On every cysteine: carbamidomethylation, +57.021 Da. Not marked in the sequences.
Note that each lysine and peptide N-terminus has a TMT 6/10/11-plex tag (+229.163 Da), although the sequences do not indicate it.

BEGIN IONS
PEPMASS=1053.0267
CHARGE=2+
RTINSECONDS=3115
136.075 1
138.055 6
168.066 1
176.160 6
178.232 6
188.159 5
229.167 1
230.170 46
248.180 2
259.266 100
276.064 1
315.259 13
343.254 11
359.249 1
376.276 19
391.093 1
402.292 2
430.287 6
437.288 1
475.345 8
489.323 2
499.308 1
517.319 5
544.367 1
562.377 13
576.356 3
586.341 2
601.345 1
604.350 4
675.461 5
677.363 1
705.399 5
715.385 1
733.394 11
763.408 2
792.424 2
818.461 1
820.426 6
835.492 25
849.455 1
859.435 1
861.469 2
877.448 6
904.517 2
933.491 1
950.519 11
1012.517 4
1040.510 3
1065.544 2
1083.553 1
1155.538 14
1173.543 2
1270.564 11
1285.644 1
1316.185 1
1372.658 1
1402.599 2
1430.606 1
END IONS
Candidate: ISSSESGYDN[Deamidated]CISVK
ID confidence: 0.99
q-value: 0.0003
Source protein: D-3-phosphoglycerate dehydrogenase (serA, P35136)
Protein positions: 400-414
Residues whose order the peaks leave open: none
Annotated peaks:
230.170 → cleaved tag
835.492 → y5
376.276 → y1
1155.538 → b9
562.377 → y3
315.259 → a1
733.394 → b5
343.254 → b1
1270.564 → b10
950.519 → y6
475.345 → y2
877.448 → b7
820.426 → b6
430.287 → b2
705.399 → a5
517.319 → b3
675.461 → y4
604.350 → b4
1012.517 → a8
1040.510 → b8
576.356 → a4
1065.544 → y7
586.341 → b4-H2O
489.323 → a3
1402.599 → a11
402.292 → a2
391.093 → int. DN[Deamidated]C
1372.658 → y10
933.491 → y6-NH3
1430.606 → b11
136.075 → imm. Y
818.461 → y5-NH3
715.385 → b5-H2O
544.367 → y3-H2O
859.435 → b7-H2O
359.249 → y1-NH3
276.064 → int. N[Deamidated]C
849.455 → a7
499.308 → b3-H2O

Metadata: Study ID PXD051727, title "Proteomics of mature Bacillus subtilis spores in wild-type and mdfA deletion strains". In terms of species, the sample is from Bacillus subtilis PY79. The digestion used trypsin. Mass spectrometer: Orbitrap Fusion.